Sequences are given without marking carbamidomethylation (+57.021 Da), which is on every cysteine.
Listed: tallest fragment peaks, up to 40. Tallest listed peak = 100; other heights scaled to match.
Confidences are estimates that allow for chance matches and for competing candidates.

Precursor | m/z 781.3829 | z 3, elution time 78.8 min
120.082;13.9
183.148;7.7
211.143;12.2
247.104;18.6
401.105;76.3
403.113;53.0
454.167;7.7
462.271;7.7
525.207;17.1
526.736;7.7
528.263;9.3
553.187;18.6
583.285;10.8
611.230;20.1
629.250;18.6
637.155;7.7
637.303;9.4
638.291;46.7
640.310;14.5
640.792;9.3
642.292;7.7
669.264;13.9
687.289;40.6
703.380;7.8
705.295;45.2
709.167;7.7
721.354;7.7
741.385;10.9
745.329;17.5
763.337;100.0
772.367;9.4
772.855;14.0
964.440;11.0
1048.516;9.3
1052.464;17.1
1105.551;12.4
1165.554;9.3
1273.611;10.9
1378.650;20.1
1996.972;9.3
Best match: NSDHALPTTDINVSSSPIFVNN - 0.99
Mass error: +3.5 ppm | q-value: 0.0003 | Stretches of unproven order: N1-H4, P7-D10, P17-F19
Peak assignments: 120.082: F immonium, 247.104: y2, 454.167: b4, 525.207: b5, 526.736: b10++, 583.285: b11++, 638.291: b6, 640.310: b12++, 703.380: y6, 1048.516: b20++, 1052.464: b10, 1105.551: b21++, 1165.554: b11, 1378.650: b13, 1996.972: b19

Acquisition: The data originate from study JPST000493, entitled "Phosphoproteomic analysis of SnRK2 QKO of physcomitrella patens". The sample: organism: Physcomitrella patens. Peptides were generated by digestion with trypsin. Analysis was carried out on TripleTOF 5600.